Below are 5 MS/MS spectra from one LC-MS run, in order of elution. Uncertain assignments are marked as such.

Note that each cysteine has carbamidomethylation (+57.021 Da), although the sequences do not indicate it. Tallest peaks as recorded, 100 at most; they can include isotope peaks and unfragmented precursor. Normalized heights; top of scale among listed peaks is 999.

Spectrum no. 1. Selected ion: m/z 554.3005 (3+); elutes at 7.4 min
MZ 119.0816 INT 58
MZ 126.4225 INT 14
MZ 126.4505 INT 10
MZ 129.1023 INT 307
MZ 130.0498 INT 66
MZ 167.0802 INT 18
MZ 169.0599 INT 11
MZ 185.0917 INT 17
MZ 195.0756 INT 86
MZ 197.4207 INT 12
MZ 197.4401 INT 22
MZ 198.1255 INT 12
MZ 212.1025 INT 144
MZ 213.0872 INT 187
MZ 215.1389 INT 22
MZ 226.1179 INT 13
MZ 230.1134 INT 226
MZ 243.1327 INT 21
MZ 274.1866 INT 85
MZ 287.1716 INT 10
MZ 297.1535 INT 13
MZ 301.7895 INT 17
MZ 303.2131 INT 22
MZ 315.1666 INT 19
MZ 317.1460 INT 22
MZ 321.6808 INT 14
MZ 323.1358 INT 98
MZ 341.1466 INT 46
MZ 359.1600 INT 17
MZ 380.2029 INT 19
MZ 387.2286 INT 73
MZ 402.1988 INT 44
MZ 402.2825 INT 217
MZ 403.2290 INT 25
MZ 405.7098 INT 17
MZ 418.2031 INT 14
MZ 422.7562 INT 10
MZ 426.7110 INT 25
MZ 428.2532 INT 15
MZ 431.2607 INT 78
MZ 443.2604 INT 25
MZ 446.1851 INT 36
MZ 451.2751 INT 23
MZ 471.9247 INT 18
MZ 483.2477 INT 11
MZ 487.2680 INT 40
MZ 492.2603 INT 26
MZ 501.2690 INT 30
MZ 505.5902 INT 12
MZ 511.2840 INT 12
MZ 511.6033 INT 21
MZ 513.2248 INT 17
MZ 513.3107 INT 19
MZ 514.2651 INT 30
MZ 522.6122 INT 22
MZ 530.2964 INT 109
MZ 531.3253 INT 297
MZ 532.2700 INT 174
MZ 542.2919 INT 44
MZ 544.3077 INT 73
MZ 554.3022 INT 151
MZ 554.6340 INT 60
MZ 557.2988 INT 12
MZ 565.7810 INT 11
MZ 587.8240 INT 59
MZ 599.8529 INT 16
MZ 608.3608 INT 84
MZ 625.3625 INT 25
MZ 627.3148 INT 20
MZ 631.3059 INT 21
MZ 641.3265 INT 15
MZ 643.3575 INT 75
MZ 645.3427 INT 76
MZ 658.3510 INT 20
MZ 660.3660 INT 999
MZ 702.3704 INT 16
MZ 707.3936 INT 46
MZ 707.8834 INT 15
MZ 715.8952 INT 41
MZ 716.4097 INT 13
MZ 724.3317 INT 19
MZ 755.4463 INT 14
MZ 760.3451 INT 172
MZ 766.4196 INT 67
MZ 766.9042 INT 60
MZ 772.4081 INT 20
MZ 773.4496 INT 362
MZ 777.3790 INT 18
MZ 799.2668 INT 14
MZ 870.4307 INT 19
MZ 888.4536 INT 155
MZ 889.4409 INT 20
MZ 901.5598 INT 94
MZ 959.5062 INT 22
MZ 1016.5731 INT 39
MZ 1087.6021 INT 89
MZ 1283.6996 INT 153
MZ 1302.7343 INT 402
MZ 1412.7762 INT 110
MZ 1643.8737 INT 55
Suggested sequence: none found

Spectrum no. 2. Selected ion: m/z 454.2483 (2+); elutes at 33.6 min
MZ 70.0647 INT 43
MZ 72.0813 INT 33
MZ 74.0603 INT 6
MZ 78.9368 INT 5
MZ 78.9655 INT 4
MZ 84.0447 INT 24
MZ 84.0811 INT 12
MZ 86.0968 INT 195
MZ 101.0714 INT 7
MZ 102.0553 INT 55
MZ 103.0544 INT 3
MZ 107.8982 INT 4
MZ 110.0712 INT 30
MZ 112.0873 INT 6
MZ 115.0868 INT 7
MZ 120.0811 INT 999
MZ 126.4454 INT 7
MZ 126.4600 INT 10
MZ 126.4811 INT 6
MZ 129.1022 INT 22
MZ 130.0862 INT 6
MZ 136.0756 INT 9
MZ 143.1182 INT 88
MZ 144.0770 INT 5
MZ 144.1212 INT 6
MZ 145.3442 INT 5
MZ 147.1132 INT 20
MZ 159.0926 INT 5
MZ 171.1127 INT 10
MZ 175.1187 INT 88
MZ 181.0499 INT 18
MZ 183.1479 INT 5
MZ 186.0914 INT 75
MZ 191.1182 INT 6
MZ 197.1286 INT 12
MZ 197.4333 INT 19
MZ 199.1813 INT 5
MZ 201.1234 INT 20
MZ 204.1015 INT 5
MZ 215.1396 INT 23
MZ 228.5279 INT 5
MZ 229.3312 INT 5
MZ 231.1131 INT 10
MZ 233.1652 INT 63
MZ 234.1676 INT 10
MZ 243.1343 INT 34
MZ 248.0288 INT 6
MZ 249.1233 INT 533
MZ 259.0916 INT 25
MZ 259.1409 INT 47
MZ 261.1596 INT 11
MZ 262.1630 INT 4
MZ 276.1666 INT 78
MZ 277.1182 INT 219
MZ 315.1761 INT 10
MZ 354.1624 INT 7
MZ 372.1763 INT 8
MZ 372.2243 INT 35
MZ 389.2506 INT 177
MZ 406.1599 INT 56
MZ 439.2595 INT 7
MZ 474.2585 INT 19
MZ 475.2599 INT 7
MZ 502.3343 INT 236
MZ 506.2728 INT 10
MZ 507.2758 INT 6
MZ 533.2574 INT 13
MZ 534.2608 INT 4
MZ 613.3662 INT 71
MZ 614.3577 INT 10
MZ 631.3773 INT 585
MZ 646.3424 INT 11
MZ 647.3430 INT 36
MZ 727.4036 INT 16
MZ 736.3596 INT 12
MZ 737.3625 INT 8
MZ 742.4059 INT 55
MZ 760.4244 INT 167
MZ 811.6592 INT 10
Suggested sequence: no confident match

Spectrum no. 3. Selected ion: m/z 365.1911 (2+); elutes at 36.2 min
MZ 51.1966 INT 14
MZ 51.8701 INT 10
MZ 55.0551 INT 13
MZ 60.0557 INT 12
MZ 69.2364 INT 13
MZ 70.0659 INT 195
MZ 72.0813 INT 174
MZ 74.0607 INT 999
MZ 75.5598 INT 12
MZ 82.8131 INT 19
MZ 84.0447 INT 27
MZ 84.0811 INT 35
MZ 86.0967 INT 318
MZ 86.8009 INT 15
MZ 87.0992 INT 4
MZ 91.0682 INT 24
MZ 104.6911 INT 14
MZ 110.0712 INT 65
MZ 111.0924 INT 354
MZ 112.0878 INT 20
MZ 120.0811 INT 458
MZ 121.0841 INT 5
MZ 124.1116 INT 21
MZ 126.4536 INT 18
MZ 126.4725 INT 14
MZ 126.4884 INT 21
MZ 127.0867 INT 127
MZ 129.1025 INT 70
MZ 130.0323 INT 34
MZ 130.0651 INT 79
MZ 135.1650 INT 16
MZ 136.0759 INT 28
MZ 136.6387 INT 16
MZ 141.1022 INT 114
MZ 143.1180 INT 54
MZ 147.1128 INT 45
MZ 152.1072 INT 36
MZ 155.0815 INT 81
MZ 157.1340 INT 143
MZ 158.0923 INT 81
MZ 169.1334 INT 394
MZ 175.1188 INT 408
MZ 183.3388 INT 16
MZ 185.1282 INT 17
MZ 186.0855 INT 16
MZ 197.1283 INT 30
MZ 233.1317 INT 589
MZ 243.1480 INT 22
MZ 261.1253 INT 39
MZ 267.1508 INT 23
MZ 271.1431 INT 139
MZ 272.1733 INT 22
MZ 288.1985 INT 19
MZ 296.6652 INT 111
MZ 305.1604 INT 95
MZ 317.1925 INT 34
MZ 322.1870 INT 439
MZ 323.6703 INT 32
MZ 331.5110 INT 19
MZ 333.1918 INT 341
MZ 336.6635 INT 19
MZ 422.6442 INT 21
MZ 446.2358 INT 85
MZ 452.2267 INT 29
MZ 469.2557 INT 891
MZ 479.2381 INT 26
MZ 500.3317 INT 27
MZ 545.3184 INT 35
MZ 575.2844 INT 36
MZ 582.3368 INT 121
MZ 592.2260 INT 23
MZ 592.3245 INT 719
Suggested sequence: unknown

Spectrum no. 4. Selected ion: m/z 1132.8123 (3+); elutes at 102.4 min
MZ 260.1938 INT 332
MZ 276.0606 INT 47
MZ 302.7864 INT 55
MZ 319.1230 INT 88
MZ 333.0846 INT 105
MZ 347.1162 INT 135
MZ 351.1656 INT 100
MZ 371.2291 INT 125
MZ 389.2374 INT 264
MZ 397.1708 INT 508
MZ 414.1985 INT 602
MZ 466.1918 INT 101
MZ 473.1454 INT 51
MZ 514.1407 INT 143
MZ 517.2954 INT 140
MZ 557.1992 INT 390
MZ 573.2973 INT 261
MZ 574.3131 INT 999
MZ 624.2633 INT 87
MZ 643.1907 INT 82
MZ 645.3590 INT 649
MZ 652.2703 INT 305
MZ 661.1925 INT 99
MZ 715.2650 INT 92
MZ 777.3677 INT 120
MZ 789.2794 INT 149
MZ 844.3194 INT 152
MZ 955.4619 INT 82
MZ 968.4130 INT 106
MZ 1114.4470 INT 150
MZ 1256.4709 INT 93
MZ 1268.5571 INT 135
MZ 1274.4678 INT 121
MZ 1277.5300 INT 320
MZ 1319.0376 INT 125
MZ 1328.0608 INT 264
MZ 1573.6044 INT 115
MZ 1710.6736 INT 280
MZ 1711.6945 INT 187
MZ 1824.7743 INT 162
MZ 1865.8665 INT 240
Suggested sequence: no reliable match

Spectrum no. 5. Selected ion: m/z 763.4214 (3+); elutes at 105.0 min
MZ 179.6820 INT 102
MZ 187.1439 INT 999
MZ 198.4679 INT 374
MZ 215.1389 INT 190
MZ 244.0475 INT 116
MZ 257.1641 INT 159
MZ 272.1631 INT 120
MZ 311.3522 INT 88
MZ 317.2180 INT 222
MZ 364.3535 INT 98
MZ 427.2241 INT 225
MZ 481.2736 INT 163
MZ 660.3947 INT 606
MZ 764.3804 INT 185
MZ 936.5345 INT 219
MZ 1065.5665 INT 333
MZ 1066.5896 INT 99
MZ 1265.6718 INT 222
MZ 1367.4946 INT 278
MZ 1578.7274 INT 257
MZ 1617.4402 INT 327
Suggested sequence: no reliable match

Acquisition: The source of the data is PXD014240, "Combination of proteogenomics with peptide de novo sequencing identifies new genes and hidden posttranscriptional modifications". Taxon: Sordaria macrospora. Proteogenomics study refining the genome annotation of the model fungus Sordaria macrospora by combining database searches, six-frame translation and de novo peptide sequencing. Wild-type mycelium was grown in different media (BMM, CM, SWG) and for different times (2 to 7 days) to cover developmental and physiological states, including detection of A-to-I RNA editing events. Sample details: strain: R19027 (wild type); genotype: wild type; genome: PRJNA391581; material: mycelium; time: 7 days; medium: BMM liquid medium; method: trypsin digestion, pH 8. Proteins were proteolysed with trypsin.